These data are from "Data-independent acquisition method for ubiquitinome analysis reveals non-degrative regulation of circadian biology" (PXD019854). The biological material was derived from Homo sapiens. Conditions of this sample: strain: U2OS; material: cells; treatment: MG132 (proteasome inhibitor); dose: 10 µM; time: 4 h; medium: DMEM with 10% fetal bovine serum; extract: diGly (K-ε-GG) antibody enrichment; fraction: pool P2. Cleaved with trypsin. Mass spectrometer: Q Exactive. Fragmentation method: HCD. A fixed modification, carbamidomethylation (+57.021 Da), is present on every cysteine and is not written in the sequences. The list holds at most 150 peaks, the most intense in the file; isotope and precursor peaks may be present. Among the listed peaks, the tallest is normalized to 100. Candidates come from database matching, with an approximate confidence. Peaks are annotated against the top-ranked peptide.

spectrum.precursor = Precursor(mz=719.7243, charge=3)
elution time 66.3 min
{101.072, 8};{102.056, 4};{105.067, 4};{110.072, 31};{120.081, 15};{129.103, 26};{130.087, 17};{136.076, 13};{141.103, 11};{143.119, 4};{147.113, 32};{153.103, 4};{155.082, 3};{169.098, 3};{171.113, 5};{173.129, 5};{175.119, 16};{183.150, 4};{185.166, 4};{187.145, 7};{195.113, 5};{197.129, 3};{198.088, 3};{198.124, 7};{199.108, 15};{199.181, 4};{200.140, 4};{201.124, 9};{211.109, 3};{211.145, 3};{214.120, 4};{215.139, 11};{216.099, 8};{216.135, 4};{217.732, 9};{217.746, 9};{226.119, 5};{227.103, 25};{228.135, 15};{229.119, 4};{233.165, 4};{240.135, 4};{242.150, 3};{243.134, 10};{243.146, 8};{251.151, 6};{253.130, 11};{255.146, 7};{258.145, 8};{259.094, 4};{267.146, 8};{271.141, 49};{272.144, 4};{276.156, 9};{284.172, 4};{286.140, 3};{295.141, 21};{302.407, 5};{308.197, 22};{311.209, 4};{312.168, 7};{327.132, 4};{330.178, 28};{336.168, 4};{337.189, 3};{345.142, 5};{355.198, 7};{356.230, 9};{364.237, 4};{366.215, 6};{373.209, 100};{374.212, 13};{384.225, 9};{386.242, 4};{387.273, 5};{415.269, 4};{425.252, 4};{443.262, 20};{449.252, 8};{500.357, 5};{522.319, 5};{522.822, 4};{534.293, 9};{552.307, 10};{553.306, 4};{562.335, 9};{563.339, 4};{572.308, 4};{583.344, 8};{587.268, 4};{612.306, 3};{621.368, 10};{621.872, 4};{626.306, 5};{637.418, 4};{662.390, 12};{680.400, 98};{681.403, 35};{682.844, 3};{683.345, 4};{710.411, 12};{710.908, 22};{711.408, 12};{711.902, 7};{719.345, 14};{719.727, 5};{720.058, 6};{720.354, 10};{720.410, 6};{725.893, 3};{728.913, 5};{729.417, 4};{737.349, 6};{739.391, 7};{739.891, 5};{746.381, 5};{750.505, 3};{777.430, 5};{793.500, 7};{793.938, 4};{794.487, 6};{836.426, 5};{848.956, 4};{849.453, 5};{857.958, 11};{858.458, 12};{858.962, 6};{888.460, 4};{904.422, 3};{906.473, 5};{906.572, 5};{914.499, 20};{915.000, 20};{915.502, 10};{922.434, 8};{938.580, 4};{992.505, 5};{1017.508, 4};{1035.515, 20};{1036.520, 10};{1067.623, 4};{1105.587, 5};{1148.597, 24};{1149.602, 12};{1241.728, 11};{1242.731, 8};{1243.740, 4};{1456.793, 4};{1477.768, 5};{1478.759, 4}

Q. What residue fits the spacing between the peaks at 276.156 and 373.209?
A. With a residue mass of 97.053, proline (P) matches the gap of 97.053.

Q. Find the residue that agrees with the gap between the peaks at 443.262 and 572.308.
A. They sit 129.046 apart, and that matches glutamate (E) (residue mass 129.043).

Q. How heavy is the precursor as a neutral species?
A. 2156.151 Da, the result of (m/z minus 1.00728) times 3.

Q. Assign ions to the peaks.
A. 373.21 is y3, 680.40 is y6, 681.40 is y6 isotope, 147.11 is y1, 110.07 is imm H, 330.18 is b2, 129.10 is y1-H2O, 227.10 is int(PE), 308.20 is int(IPP), 443.26 is b3, 915.00 is y16²⁺ isotope, 914.50 is y16²⁺, 130.09 is y1-NH3, 199.11 is int(PT), 374.21 is y3 isotope, 858.46 is y15²⁺ isotope, 662.39 is y6-H2O, 1241.73 is y11, 215.14 is int(LE-CO), 857.96 is y15²⁺, 915.50 is y16²⁺ 2nd isotope, 243.13 is int(LE), 621.37 is y11²⁺, 276.16 is y2, 534.29 is int(PPLPE), 562.34 is int(PTHLI), 356.23 is int(K[GG]L), 258.15 is y2-H2O, 101.07 is imm Q, 216.10 is int(SQ), 449.25 is int(PTHL), 1242.73 is y11 isotope, 583.34 is y5, 198.12 is int(QP-CO), 355.20 is y3-H2O, 739.39 is b12²⁺, 312.17 is b2-H2O, 251.15 is int(HL), 858.96 is y15²⁺ 2nd isotope, 720.06 is prec³⁺ isotope, 906.57 is y8, 626.31 is b10²⁺, 171.11 is int(PT-CO), 728.91 is y13²⁺, 719.73 is prec³⁺, 522.32 is y9²⁺, 1477.77 is b12, 195.11 is int(PP), 849.45 is y15-H2O²⁺ isotope, 226.12 is int(QP), 739.89 is b12²⁺ isotope, 345.14 is int(ESQ), 102.06 is imm E, 415.27 is a3, 183.15 is int(IP-CO), 621.87 is y11²⁺ isotope, 425.25 is b3-H2O, 563.34 is int(PTHLI) isotope, 729.42 is y13²⁺ isotope, 1478.76 is b12 isotope, 1243.74 is y11 2nd isotope, 327.13 is int(ESQ-H2O), 572.31 is b4, 336.17 is int(PTH), 259.09 is int(EE), 683.35 is b11²⁺ isotope, 364.24 is int(HLI), 848.96 is y15-H2O²⁺, 522.82 is y9²⁺ isotope, 682.84 is b11²⁺, 198.09 is int(SQ-H2O), 211.15 is int(IP)

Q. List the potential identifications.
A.
* SK[GG]LEESQPTHLIPPLPEK | 0.99

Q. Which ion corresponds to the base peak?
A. That's y3 at m/z 373.209, in other words the last 3 residues (PEK), charge 1+.

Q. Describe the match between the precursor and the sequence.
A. The deviation from the calculated m/z of 719.7232 is +1.5 ppm.

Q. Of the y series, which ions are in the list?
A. y1, y2, y3, y5, y6, y8, y9, y11, y13, y15 and y16.

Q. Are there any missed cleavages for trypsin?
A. It has none.